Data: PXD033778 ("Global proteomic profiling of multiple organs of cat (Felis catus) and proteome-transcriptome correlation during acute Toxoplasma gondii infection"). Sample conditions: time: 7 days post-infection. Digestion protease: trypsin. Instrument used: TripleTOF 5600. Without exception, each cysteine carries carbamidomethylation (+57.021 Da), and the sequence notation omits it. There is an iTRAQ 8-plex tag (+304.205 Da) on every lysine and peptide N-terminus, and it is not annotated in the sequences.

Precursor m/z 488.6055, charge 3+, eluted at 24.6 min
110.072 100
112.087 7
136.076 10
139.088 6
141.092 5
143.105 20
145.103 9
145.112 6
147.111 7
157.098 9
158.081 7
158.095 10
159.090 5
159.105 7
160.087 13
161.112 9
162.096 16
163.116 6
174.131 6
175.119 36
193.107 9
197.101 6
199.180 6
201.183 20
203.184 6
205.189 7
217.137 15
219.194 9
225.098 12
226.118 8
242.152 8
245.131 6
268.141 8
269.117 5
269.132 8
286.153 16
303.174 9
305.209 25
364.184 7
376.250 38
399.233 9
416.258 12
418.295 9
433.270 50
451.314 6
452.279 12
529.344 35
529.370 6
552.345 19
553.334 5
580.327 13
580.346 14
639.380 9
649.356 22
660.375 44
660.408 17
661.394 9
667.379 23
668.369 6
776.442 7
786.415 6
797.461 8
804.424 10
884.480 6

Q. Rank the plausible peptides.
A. AGFSHMLIQR
Certainty: high, 99%
Alternatives: none found

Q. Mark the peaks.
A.
  175.119 y1
  303.174 y2
  416.258 y3
  529.344 y4
  660.375 y5
  399.233 y6(2+)
  884.480 y7
  376.250 b1
  433.270 b2
  580.346 b3
  667.379 b4
  804.424 b5
  158.095 y1-NH3
  286.153 y2-NH3
  649.356 b4-H2O
  786.415 b5-H2O
  552.345 a3
  639.380 a4
  197.101 internal SH-CO
  217.137 internal ML-CO
  225.098 internal SH
  245.131 internal ML
  110.072 immonium H
  112.087 immonium R-NH3
  305.209 intact tag

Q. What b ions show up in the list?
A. b1, b2, b3, b4 and b5.

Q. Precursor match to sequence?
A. Computed m/z 488.6080, giving -5.1 ppm error.

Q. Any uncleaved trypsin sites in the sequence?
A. None.